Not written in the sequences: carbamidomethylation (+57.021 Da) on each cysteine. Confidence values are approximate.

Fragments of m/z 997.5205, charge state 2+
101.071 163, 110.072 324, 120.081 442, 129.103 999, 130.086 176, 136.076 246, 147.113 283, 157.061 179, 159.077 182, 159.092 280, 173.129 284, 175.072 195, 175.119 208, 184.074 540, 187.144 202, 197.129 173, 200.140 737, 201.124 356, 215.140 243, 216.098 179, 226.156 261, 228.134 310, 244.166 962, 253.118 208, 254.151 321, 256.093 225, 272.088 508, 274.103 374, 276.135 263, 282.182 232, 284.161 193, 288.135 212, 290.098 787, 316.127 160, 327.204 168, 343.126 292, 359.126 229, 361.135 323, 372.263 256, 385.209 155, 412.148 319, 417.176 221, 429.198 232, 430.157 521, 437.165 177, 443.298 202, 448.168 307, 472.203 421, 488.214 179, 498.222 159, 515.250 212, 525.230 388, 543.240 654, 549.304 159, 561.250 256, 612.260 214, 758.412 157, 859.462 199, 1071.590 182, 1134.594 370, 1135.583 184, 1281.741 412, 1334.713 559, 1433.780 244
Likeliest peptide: SSDASLVSIFQTWEAKPK
Probability: 99%
Precursor mass error: +5.4 ppm
Share of listed intensity explained: 65%
Backbone bonds with an ion: 13 of 17
From protein: Srp40 C-terminal domain-containing protein (NCU04047, Q7RZG9)
Position in protein: 89-106
Organism: Neurospora crassa
Measured neutral mass: 1993.026 Da
Order not shown by the fragments: S8-I9, F10-Q11, W13-E14
Explained peaks:
ion	m/z
y1	147.113
y2	244.166
y3	372.263
y4	443.298
y6	758.412
y7	859.462
y9	1134.594
y11	1334.713
y12	1433.780
b2	175.072
b3	290.098
b4	361.135
b5	448.168
b6	561.250
y1-H2O	129.103
y1-NH3	130.086
y2-H2O	226.156
b2-H2O	157.061
b3-H2O	272.088
b4-H2O	343.126
b5-H2O	430.157
b6-H2O	543.240
internal-AS	159.077
internal-SL-CO	173.129
internal-AK	200.140
internal-SL	201.124
internal-SDA-H2O	256.093
internal-SDA	274.103
internal-FQ	276.135
internal-TW	288.135
internal-WE	316.127
internal-TWE	417.176
internal-TWEA	488.214
Q immonium	101.071
F immonium	120.081
W immonium	159.092

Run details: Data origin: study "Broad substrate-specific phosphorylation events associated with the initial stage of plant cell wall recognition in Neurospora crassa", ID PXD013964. Material from Neurospora crassa was analysed. Sample details: strain: FGSC 2489; genotype: wild type; medium: Vogel's salts, pre-grown on 2% sucrose; treatment: D-xylose; dose: 2 mM; time: 2 minute. Proteolytic enzyme: trypsin. Recorded on Q Exactive.